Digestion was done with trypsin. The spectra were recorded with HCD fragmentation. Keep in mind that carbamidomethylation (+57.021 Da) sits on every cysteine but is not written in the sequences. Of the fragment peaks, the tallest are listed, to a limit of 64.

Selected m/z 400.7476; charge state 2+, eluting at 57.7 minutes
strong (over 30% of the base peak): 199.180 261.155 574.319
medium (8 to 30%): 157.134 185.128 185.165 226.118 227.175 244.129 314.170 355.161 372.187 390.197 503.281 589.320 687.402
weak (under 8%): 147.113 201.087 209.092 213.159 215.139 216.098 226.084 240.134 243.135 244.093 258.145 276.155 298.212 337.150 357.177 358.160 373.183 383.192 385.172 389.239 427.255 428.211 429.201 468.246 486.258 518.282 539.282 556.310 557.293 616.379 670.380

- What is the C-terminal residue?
  K, lysine.

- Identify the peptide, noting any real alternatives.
  IIALENK
How sure: almost certain

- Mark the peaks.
  - y1, 147.113
- int. IA-28, 157.134
- int. IA, 185.128
- a2, 199.180
- int. LE-28, 215.139
- int. EN-28, 216.098
- int. EN-18, 226.084
- b2, 227.175
- int. LE, 243.135
- int. EN, 244.093
- y2-17, 244.129
- y2, 261.155
- b3, 298.212
- int. ALE, 314.170
- int. LEN, 357.177
- y3-18, 372.187
- y3, 390.197
- int. IALE, 427.255
- int. ALEN, 428.211
- y4-17, 486.258
- y4, 503.281
- y5-18, 556.310
- y5-17, 557.293
- y5, 574.319
- y6-17, 670.380
- y6, 687.402

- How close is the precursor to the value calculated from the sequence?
  A theoretical m/z of 400.7475 puts the error at +0.4 ppm.

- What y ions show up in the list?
  y1, y2, y3, y4, y5 and y6.

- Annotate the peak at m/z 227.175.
  m/z 227.175, ion b2, the first 2 residues (II), charge 1+.